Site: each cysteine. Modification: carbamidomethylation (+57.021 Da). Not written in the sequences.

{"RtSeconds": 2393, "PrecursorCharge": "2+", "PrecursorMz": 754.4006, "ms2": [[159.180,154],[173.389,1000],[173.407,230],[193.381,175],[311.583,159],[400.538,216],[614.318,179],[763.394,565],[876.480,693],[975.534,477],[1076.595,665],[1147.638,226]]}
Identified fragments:
y6 763.394
y7 876.480
y9 1076.595
y10 1147.638
b7-H2O 614.318
Sequences that fit:
#1 GTTTATVLAWTMVR - 90%
Molecular formula: C66H110N18O20S; Error: +0.1 ppm; Cleavages seen: 4 of 13; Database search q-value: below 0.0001; Species: Ferrimicrobium acidiphilum; Measured neutral mass: 1506.787 Da; Order not shown by the fragments: G1-T4, T6-V7, A9-R14

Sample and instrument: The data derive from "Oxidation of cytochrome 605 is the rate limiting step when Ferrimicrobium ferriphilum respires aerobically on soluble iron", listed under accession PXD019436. The sample under study is from Ferrimicrobium acidiphilum DSM 19497. Conditions of this sample: run type: fraction series; strain: DSM 19497; material: cells; fraction: basic reverse phase fraction 05. Protease for the digest: trypsin. Fragment spectra were generated by HCD and measured on Orbitrap Fusion.